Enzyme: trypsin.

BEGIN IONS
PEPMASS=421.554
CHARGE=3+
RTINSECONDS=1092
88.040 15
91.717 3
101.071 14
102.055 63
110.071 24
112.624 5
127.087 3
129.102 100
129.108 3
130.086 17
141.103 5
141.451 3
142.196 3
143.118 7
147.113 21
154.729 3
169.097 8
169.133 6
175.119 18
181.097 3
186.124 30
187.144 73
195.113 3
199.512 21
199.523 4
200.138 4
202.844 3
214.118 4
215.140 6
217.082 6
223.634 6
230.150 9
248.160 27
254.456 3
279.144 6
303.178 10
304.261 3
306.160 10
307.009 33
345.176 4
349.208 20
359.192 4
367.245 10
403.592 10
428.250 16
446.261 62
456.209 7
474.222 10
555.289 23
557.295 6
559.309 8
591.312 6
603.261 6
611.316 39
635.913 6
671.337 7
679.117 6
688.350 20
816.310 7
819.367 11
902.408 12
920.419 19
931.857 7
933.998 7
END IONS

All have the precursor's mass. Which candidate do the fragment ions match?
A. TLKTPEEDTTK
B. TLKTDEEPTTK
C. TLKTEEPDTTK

Answer: B

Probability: 99%
Identified fragments: 88.04 (immonium D), 102.06 (immonium E), 129.10 (y1-H2O), 130.09 (y1-NH3), 147.11 (y1), 187.14 (a2), 215.14 (b2), 223.63 (y4++), 230.15 (y2-H2O), 248.16 (y2), 345.18 (internal KTD), 349.21 (y3), 428.25 (y4-H2O), 446.26 (y4), 474.22 (internal KTDE), 557.30 (y5-H2O), 559.31 (b5), 688.35 (b6), 819.37 (y7), 902.41 (y8-H2O), 920.42 (y8)